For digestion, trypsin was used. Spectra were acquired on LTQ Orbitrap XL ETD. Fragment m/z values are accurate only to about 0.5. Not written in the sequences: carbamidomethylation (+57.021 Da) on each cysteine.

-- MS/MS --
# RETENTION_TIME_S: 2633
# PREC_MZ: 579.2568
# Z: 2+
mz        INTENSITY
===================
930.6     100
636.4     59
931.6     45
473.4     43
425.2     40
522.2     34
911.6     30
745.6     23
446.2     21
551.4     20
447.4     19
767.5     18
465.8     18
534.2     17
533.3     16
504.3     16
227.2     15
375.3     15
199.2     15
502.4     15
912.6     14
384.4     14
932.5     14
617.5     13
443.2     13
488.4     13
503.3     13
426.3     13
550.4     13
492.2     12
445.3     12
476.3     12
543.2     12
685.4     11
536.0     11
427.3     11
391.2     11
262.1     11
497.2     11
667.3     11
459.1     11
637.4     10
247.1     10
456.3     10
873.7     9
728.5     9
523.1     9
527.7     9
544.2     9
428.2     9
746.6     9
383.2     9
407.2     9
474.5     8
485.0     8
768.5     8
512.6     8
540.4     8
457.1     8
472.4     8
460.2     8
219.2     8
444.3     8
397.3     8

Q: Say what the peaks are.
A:
219.2 → a(2)
247.1 → b(2)
384.4 → y(6)++
391.2 → b(4)
456.3 → y(8)++ or y(4)-NH3
473.4 → y(4)
474.5 → y(4) 13C
504.3 → b(5)-H2O
522.2 → b(5)
523.1 → b(5) 13C
636.4 → y(5)
637.4 → y(5) 13C
667.3 → b(6)-H2O
685.4 → b(6)
767.5 → y(6)
768.5 → y(6) 13C
911.6 → y(8)
912.6 → y(8) 13C

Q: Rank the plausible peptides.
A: DMGSMYGLQR - 99%

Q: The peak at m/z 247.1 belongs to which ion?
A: It is b(2) at m/z 247.1: the first 2 residues (DM), charge 1+.

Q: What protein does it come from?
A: Present in the outer mitochondrial membrane proteome 22 (C3747_223g19, A0A2V2VX26), residues 291 to 300; it is shared, with other genes numbering 1.

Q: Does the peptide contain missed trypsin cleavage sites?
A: No, none.

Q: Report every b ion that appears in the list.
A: b2, b4, b5 and b6.